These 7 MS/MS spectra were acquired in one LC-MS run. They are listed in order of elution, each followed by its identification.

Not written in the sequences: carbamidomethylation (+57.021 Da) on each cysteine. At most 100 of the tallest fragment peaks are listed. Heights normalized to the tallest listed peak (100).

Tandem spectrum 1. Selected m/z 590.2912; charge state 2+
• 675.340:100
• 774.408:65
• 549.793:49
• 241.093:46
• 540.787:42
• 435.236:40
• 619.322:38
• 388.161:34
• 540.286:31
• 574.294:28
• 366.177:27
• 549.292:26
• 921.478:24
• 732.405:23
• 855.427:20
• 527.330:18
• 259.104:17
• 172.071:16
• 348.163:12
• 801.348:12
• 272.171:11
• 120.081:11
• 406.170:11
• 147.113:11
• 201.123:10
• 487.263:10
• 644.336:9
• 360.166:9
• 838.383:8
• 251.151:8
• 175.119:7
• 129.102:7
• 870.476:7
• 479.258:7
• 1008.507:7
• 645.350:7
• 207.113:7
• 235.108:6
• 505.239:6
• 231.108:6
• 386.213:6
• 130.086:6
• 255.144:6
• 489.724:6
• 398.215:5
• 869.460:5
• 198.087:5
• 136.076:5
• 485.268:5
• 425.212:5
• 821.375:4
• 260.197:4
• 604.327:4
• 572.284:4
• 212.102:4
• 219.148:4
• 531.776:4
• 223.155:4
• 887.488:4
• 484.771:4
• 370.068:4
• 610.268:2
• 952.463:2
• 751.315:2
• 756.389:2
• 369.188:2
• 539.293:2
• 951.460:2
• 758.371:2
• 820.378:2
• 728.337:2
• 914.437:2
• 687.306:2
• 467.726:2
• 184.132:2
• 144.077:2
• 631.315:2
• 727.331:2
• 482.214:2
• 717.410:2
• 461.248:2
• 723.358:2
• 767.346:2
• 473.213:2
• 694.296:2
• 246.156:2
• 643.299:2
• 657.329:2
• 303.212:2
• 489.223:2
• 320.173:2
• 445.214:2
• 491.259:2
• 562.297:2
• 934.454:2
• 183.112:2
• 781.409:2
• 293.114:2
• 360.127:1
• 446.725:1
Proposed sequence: (+43.01)-GASFVTSTNPR 99%
Modified residues: carbamylation on the N-terminus; Cleavages seen: 9 of 10
What each peak is: {"y1": 175.12, "y2": 272.17, "y3": 386.21, "y4": 487.26, "y5": 574.29, "y6": 675.34, "y7": 774.41, "y8": 921.48, "y9": 1008.51, "b2": 172.07, "b3": 259.10, "b4": 406.17, "b5": 505.24, "y2-NH3": 255.14, "y3-NH3": 369.19, "y6-H2O": 657.33, "b3-H2O": 241.09, "b4-H2O": 388.16, "a2": 144.08, "a3": 231.11, "int(VT-H2O)": 183.11, "int(VT)": 201.12, "int(SF-CO)": 207.11, "int(NP)": 212.10, "int(SF)": 235.11, "immonium F": 120.08}

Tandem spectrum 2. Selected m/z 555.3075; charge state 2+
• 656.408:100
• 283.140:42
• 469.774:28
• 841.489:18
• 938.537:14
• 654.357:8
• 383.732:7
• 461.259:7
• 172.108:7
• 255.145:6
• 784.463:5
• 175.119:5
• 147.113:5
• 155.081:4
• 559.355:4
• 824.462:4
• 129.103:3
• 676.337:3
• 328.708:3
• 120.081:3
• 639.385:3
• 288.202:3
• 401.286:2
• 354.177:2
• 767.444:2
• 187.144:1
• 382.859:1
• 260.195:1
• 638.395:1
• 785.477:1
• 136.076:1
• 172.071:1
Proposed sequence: (+43.01)-GAPGQPGTILR 99%
Modified residues: carbamylation on the N-terminus; Cleavages seen: 8 of 10
What each peak is: {"y1": 175.12, "y2": 288.20, "y3": 401.29, "y5": 559.36, "y6": 656.41, "y6++": 328.71, "y7": 784.46, "y8": 841.49, "y9": 938.54, "y9++": 469.77, "b2": 172.07, "y6-H2O": 638.40, "y6-NH3": 639.39, "y7-NH3": 767.44, "y7-H2O++": 383.73, "y8-NH3": 824.46, "y9-NH3++": 461.26, "int(PG)": 155.08, "int(PGQ)": 283.14, "int(APGQ)": 354.18}

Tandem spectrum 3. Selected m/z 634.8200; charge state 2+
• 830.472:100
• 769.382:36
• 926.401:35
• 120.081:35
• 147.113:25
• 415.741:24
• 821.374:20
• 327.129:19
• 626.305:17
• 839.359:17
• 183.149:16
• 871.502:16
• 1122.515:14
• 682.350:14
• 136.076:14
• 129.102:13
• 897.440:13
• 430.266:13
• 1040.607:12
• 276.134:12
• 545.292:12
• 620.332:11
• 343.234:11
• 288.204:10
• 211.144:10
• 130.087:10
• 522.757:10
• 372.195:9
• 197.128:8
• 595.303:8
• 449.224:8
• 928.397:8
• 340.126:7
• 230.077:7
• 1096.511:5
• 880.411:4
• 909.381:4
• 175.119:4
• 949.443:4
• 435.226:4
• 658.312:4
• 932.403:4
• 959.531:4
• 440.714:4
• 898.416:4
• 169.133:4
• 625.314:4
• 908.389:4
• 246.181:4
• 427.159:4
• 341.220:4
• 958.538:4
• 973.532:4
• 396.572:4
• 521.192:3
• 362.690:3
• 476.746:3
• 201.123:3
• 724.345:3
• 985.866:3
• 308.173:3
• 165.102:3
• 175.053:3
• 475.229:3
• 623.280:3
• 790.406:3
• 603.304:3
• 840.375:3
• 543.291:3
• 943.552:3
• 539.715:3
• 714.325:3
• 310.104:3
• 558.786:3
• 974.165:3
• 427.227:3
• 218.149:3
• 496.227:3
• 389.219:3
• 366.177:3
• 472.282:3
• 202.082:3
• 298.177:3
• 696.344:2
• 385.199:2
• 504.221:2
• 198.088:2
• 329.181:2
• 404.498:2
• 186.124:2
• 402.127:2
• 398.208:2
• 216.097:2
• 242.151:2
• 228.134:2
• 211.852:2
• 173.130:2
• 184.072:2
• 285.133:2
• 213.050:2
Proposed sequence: (-17.03)-QLFQSHDSPVK 99%
Modified residues: cyclisation to pyroglutamate on the N-terminus; Cleavages seen: 9 of 10
What each peak is: {"y1": 147.11, "y2": 246.18, "y3": 343.23, "y4": 430.27, "y5": 545.29, "y6": 682.35, "y7": 769.38, "y7++": 385.20, "y8": 897.44, "y8++": 449.22, "y9++": 522.76, "b3": 372.20, "b6": 724.35, "b7": 839.36, "b8": 926.40, "b10": 1122.52, "y1-H2O": 129.10, "y1-NH3": 130.09, "y8-NH3": 880.41, "y8-NH3++": 440.71, "b8-H2O": 908.39, "b8-NH3": 909.38, "a2": 197.13, "a6": 696.34, "precursor-NH3++": 626.31, "int(SHD)": 340.13, "int(LFQ)": 389.22, "int(SHDS)": 427.16, "immonium F": 120.08}

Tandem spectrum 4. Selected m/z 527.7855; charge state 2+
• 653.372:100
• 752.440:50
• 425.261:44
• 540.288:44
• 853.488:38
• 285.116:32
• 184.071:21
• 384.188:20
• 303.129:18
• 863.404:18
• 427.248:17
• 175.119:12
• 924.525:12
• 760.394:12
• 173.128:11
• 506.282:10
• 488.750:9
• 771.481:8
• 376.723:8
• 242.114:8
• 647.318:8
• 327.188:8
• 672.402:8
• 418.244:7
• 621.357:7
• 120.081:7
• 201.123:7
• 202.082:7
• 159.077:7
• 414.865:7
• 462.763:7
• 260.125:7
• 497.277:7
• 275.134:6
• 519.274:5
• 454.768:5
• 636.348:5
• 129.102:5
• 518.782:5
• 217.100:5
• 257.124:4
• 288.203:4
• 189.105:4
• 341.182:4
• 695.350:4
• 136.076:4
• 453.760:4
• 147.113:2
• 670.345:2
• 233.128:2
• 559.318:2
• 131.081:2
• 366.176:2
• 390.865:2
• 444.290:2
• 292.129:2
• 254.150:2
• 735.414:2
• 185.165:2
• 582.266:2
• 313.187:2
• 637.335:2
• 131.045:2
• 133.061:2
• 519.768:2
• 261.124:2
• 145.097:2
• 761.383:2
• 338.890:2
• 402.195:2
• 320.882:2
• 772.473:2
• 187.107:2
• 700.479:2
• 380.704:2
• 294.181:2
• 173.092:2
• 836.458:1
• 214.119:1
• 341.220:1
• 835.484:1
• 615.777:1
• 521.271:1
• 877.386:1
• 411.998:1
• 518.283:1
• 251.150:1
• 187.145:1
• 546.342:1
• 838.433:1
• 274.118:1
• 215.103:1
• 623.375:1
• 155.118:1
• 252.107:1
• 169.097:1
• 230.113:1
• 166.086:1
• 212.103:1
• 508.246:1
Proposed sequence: (+43.01)-SATVIDHLR 99%
Modified residues: carbamylation on the N-terminus; Cleavages seen: 8 of 8
What each peak is: {"y1": 175.12, "y2": 288.20, "y3": 425.26, "y4": 540.29, "y5": 653.37, "y5++": 327.19, "y6": 752.44, "y6++": 376.72, "y7": 853.49, "y7++": 427.25, "y8": 924.53, "y8++": 462.76, "b1": 131.05, "b2": 202.08, "b3": 303.13, "b4": 402.20, "b7++": 384.19, "y5-NH3": 636.35, "y6-NH3": 735.41, "y7-H2O": 835.48, "y7-NH3": 836.46, "y7-H2O++": 418.24, "y8-H2O++": 453.76, "b2-H2O": 184.07, "b3-H2O": 285.12, "a3": 275.13, "precursor-H2O++": 518.78, "precursor-NH3++": 519.27, "int(AT-CO)": 145.10, "int(AT)": 173.09, "int(TV-CO)": 173.13, "int(TV)": 201.12, "int(HL)": 251.15, "int(IDH)": 366.18}

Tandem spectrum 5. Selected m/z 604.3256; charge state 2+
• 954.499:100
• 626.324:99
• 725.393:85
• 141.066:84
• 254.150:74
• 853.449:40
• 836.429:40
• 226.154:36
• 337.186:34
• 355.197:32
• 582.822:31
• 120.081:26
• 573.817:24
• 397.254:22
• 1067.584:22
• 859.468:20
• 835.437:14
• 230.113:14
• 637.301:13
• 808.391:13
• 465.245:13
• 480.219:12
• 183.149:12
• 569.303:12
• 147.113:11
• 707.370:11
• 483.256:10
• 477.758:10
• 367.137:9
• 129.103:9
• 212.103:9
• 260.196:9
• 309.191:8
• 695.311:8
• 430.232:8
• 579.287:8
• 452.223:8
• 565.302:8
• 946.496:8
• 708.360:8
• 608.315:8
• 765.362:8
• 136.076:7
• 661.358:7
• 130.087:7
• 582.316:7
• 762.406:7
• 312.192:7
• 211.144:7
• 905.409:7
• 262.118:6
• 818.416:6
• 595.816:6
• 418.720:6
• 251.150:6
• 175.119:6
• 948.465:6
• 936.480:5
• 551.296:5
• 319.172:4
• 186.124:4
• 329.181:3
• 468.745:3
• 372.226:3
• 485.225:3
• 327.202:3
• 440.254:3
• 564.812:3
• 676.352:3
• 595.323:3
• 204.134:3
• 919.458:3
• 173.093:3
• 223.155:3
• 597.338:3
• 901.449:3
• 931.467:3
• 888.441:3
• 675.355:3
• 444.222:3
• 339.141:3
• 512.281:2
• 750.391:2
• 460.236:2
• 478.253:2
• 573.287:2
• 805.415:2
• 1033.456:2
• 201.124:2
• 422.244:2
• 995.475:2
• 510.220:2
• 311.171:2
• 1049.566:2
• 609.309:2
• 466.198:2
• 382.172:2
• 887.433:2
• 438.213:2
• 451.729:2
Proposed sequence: (+43.01)-PLTQVGGDHIK 99%
Modified residues: carbamylation on the N-terminus; Cleavages seen: 10 of 10
What each peak is: {"y1": 147.11, "y2": 260.20, "y3": 397.25, "y4": 512.28, "y5": 569.30, "y6": 626.32, "y7": 725.39, "y8": 853.45, "y9": 954.50, "y10": 1067.58, "b1": 141.07, "b2": 254.15, "b3": 355.20, "b4": 483.26, "y1-H2O": 129.10, "y1-NH3": 130.09, "y5-H2O": 551.30, "y6-H2O": 608.32, "y7-NH3": 708.36, "y8-H2O": 835.44, "y8-NH3": 836.43, "y8-NH3++": 418.72, "y9-H2O": 936.48, "y9-H2O++": 468.75, "y10-H2O": 1049.57, "b3-H2O": 337.19, "b4-H2O": 465.25, "b5-NH3": 565.30, "a2": 226.15, "a3": 327.20, "precursor-H2O++": 595.32, "precursor-NH3++": 595.82, "int(TQ-H2O)": 212.10, "int(HI-CO)": 223.16, "int(TQ)": 230.11, "int(HI)": 251.15, "int(TQV-H2O)": 311.17, "int(TQV)": 329.18, "int(GGDH)": 367.14}

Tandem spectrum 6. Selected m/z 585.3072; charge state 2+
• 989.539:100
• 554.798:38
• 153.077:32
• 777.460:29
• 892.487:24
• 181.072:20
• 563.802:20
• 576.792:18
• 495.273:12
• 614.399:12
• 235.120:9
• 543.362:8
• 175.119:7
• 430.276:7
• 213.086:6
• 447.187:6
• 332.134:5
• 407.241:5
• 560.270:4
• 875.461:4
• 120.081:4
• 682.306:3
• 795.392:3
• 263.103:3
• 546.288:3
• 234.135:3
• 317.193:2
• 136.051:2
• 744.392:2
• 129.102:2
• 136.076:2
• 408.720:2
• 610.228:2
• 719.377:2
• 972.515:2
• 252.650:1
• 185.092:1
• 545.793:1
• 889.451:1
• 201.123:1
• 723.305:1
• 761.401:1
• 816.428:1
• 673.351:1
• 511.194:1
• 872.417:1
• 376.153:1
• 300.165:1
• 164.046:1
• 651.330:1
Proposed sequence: (+43.01)-HPDYAILAAR 99%
Modified residues: carbamylation on the N-terminus; Cleavages seen: 8 of 9
What each peak is: {"y1": 175.12, "y3": 317.19, "y4": 430.28, "y5": 543.36, "y6": 614.40, "y7": 777.46, "y8": 892.49, "y9": 989.54, "y9++": 495.27, "b1": 181.07, "y3-NH3": 300.17, "y8-NH3": 875.46, "y9-NH3": 972.52, "a1": 153.08, "precursor-NH3++": 576.79, "int(PD-CO)": 185.09, "int(PD)": 213.09, "int(PDYA)": 447.19, "int(PDYAI)": 560.27, "int(PDYAIL)": 673.35, "immonium Y": 136.08}

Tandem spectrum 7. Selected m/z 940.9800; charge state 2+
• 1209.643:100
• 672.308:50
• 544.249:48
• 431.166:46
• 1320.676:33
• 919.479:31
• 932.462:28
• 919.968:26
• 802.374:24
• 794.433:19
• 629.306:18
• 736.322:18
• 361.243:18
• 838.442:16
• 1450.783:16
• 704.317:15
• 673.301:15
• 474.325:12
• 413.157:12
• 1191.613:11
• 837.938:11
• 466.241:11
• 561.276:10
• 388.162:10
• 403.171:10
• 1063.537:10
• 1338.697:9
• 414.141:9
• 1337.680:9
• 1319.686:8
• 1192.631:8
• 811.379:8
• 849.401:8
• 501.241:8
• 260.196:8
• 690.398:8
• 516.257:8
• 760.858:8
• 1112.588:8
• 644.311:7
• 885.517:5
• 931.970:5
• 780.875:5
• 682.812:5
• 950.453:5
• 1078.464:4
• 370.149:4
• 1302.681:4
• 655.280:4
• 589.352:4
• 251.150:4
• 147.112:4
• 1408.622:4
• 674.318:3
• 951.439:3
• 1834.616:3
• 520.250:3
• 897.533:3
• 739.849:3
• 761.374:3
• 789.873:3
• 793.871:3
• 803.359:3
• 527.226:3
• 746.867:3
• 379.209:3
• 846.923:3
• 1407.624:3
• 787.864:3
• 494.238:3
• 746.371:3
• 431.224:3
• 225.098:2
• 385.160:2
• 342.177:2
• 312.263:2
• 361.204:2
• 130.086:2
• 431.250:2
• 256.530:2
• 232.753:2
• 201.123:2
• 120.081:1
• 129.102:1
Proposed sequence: (+43.01)-YSHLQPGDHLTDITLK 99%
Modified residues: carbamylation on the N-terminus; Cleavages seen: 13 of 15
What each peak is: {"y1": 147.11, "y2": 260.20, "y3": 361.24, "y4": 474.33, "y5": 589.35, "y6": 690.40, "y10": 1112.59, "y11": 1209.64, "y13": 1450.78, "y14++": 794.43, "y15++": 837.94, "b3": 431.17, "b4": 544.25, "b5": 672.31, "b9": 1078.46, "b12": 1407.62, "b12++": 704.32, "b13++": 760.86, "b14++": 811.38, "y1-H2O": 129.10, "y1-NH3": 130.09, "y12-H2O": 1319.69, "y12-NH3": 1320.68, "b3-H2O": 413.16, "b5-NH3": 655.28, "b14-H2O++": 802.37, "a3": 403.17, "a4": 516.26, "a5": 644.31, "precursor-H2O++": 931.97, "precursor-NH3++": 932.46, "int(SH)": 225.10, "int(HL)": 251.15, "int(HLQ)": 379.21, "int(SHLQ)": 466.24, "int(PGDHL)": 520.25, "y15++ M+1": 838.44, "b12 M+1": 1408.62}

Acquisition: The biological material was derived from Homo sapiens. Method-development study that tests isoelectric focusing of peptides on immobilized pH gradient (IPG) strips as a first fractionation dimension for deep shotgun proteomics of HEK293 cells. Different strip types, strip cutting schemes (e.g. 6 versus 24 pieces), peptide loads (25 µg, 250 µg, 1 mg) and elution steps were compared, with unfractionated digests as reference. The sample: run type: fraction series; strain: HEK293; material: cells; fraction: 08. The sample was digested using trypsin. Precursors were fragmented using HCD.